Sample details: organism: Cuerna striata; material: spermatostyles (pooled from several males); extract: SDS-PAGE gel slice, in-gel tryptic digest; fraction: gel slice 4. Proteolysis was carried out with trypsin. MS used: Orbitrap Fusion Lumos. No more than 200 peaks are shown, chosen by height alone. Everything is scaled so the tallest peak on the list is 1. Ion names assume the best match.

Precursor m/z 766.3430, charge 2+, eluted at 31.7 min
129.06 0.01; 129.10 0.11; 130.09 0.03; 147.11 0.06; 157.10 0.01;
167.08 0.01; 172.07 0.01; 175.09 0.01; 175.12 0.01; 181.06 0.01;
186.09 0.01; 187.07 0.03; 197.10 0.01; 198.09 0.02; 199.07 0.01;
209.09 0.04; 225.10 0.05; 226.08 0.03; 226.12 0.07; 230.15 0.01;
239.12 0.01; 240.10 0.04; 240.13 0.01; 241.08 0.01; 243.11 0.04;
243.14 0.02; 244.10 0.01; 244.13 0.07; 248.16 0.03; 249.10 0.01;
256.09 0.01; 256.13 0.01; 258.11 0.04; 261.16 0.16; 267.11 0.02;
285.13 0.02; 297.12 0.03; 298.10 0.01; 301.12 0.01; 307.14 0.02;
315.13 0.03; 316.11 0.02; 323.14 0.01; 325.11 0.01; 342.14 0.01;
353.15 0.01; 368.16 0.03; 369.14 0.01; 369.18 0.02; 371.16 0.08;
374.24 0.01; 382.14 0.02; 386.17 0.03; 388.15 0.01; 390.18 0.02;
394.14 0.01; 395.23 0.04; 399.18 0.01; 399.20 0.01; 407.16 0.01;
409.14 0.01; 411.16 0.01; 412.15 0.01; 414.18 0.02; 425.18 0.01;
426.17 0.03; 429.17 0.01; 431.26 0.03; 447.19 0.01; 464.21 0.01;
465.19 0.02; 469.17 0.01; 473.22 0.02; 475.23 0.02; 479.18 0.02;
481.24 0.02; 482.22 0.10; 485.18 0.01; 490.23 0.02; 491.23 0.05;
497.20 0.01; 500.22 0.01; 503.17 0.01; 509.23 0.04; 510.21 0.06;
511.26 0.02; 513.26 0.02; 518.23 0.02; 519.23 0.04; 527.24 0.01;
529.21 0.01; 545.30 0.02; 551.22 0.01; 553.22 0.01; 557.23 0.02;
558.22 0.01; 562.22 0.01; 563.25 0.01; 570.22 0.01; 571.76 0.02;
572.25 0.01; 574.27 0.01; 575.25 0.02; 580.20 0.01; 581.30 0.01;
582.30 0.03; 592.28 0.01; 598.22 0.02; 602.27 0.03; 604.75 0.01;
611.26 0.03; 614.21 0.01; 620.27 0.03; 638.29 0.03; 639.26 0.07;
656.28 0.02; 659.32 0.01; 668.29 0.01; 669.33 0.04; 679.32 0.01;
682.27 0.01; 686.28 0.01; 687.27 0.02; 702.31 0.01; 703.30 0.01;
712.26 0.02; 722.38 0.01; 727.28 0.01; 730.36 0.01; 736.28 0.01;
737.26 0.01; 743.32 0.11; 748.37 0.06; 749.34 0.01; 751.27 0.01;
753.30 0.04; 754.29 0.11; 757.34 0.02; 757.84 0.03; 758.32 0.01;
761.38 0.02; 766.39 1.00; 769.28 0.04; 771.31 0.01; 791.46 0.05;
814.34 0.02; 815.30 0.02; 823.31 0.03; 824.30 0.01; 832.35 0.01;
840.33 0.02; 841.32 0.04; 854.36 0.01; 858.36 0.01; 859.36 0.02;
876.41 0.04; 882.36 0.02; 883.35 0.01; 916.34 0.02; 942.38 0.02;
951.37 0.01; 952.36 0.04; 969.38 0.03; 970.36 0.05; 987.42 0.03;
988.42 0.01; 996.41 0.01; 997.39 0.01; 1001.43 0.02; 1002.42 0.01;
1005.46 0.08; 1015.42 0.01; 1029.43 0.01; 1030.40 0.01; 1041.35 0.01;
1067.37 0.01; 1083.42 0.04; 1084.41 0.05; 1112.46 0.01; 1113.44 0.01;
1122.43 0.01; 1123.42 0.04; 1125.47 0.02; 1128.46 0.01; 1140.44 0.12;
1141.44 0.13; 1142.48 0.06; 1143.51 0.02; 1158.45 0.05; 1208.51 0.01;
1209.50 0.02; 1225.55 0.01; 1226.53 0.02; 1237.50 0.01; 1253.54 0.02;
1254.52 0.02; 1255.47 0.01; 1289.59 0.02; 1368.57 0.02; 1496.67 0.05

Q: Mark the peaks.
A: 129.10 (y1-H2O), 130.09 (y1-NH3), 147.11 (y1), 172.07 (internal NG), 225.10 (b2-H2O), 226.08 (b2-NH3), 239.12 (internal HE-CO), 243.11 (b2), 243.14 (y2-H2O), 244.10 (internal EN), 244.13 (y2-NH3), 249.10 (internal HE-H2O), 261.16 (y2), 267.11 (internal HE), 285.13 (internal FH), 374.24 (y3), 388.15 (internal SENG), 390.18 (b3), 399.20 (internal NGIN), 414.18 (internal FHE), 431.26 (y4), 469.17 (internal HEDS), 485.18 (b8-H2O^2), 509.23 (b4-H2O), 510.21 (b4-NH3), 527.24 (b4), 529.21 (internal FHED), 545.30 (y5), 551.22 (b9^2), 563.25 (y10-NH3^2), 571.76 (y10^2), 639.26 (b5-NH3), 656.28 (b5), 702.31 (y12^2), 743.32 (a6), 753.30 (b6-H2O), 754.29 (b6-NH3), 757.34 (p-H2O^2), 757.84 (p-NH3^2), 761.38 (y7), 771.31 (b6), 840.33 (b7-H2O), 841.32 (b7-NH3), 876.41 (y8), 969.38 (b8-H2O), 970.36 (b8-NH3), 1005.46 (y9), 1083.42 (b9-H2O), 1084.41 (b9-NH3), 1125.47 (y10-NH3), 1140.44 (b10-H2O), 1141.44 (b10-NH3), 1158.45 (b10), 1253.54 (b11-H2O), 1254.52 (b11-NH3), 1289.59 (y11)

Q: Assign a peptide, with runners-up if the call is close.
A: QNFHEDSENGINK
Probability: 99%